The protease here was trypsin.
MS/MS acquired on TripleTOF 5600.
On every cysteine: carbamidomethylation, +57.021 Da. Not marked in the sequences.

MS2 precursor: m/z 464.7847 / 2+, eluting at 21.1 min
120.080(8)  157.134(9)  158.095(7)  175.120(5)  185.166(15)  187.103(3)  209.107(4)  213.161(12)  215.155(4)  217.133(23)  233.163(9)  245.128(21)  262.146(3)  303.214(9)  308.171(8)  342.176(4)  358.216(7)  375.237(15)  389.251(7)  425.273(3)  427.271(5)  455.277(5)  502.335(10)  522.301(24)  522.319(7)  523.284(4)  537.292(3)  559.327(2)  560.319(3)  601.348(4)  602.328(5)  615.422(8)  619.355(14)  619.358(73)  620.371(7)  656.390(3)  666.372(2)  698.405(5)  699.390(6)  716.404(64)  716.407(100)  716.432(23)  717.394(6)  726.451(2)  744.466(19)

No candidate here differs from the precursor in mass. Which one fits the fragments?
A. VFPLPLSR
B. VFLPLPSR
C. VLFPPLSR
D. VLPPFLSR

Option D, VLPPFLSR. Count of matched b and y ions: 3 for A, 2 for B, 5 for C and 7 for D.

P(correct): 99%
Fragment matches:
120.080  imm. F
158.095  y1-NH3
175.120  y1
185.166  a2
213.161  b2
245.128  y2-NH3
262.146  y2
342.176  internal-PPF
358.216  y3-NH3
375.237  y3
389.251  b4-H2O
522.301  y4
601.348  y5-H2O
602.328  y5-NH3
619.355  y5
698.405  y6-H2O
699.390  y6-NH3
716.407  y6